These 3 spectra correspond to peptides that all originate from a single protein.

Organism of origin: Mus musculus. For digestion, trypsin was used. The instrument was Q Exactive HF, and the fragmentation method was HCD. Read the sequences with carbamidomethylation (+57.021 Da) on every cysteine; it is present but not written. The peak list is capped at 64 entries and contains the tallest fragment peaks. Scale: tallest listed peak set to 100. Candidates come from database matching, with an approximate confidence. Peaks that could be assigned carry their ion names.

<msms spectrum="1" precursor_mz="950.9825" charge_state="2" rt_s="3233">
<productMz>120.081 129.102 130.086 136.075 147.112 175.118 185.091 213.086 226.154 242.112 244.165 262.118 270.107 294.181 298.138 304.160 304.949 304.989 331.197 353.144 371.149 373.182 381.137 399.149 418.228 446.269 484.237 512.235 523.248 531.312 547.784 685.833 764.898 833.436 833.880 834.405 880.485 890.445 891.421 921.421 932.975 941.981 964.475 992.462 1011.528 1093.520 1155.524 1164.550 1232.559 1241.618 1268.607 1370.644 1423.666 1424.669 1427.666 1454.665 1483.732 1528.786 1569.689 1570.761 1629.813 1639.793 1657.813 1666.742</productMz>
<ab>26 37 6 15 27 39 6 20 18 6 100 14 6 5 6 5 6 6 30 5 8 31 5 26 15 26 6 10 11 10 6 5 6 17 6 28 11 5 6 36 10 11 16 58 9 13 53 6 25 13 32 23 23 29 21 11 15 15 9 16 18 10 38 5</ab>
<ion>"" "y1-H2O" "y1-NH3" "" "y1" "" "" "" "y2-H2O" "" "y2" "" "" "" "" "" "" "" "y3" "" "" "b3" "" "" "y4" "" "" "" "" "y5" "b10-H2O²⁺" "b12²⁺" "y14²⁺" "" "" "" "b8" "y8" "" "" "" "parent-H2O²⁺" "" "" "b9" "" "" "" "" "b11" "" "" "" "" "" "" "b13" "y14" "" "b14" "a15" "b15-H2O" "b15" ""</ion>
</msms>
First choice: SERPPTVLMTEELSSPK
P(correct): 99%
Likely interfering peptide: FSPDGELYASGSEDGTLR (2+, m/z 950.93): 175.118 y1 | 446.269 y4 | 921.421 y9 | 992.462 y10 | 1155.524 y11 | 1268.607 y12 | 1454.665 y14 | 1569.689 y15 | 1666.742 y16

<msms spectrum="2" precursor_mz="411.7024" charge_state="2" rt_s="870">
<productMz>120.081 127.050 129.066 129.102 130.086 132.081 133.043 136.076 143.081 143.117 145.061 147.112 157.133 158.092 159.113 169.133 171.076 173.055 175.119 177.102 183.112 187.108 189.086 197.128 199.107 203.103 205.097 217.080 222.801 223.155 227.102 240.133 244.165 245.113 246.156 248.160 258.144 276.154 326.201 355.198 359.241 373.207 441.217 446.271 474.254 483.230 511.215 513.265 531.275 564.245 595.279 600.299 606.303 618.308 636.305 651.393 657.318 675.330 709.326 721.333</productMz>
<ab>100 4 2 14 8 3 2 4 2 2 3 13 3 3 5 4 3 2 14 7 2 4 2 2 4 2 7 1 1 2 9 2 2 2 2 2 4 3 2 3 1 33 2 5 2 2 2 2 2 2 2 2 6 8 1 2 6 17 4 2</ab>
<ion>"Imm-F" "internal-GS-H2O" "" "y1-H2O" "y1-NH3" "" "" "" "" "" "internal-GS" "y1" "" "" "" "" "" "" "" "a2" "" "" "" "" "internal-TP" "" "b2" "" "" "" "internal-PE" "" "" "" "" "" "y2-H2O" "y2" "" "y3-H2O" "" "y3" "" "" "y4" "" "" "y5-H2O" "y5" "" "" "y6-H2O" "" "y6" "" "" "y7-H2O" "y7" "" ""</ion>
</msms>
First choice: FGSGTPEK
P(correct): 99%

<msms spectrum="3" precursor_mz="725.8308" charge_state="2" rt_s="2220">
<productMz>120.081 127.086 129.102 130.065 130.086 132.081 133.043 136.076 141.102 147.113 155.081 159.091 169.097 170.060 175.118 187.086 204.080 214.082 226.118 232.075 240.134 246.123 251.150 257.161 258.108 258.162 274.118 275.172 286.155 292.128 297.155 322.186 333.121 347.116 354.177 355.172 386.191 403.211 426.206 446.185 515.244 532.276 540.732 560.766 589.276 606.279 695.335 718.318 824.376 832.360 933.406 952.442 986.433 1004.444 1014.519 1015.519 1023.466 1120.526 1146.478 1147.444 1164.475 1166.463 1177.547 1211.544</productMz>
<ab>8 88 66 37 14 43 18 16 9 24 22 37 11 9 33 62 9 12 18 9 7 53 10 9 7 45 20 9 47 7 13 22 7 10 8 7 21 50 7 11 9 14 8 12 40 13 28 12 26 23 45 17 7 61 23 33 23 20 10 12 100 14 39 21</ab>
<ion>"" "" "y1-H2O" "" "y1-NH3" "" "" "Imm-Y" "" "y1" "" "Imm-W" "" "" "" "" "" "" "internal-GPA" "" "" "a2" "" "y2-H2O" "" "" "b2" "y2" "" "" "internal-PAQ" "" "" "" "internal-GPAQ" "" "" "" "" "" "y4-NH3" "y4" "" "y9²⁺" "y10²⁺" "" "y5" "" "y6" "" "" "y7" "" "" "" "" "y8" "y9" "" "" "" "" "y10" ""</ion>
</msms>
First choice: SWGPAQEYQEQK
P(correct): 99%
Likely interfering peptide: VWCATNEGEPMR (2+, m/z 725.31): 175.118 y1 | 286.155 b2 | 403.211 y3 | 446.185 b3 | 718.318 y6 | 832.360 y7 | 933.406 y8 | 1004.444 y9 | 1164.475 y10

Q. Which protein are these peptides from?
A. F-actin-uncapping protein LRRC16A (Carmil1, Q6EDY6).

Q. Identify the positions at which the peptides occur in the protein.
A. SERPPTVLMTEELSSPK (1082-1098), FGSGTPEK (1225-1232), SWGPAQEYQEQK (1335-1346).

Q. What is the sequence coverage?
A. Coverage by residue: 37 of 1374 (3%).